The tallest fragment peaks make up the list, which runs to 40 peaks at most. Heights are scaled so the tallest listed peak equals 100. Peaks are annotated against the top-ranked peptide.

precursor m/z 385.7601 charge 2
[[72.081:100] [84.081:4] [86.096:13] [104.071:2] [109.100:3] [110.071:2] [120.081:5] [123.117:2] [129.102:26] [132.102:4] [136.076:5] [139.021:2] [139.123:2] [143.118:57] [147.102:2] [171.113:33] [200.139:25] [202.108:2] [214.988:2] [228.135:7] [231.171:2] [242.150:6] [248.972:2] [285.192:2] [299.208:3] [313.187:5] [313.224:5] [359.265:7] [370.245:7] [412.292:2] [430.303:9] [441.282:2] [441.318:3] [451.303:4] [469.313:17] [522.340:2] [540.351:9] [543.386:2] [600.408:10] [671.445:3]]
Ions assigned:
  72.081 V immonium
  84.081 K-17 immonium
  86.096 L/I immonium
  132.102 y1
  143.118 a2
  171.113 b2
  200.139 a3
  228.135 b3
  231.171 y2
  242.150 AGI internal
  299.208 AKV internal
  313.187 AGIA internal
  313.224 IAK internal
  359.265 y3
  370.245 GIAK internal
  412.292 y4-18
  430.303 y4
  522.340 b6-18
  540.351 b6
  543.386 y5
  600.408 y6
  671.445 y7
Peptide call: VAGIAKVL, 99%
Error: -0.7 ppm; From protein: Electron transfer flavoprotein subunit alpha, mitochondrial (ETFA, P13804)

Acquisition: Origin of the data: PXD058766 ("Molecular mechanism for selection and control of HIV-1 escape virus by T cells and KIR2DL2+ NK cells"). Species in the dataset: Homo sapiens and Human immunodeficiency virus 1. Experimental condition: strain: CD4.221-C*12:02; material: B lymphoblastoid cells; treatment: HIV-1 NL4-3 PolV472A infection; genotype: virus Pol V472A mutant; time: 3 days post infection; extract: HLA class I peptides (W6/32 immunoprecipitation); fraction: even fraction pool. No protease step here; the peptides were measured undigested. The instrument was Q Exactive HF.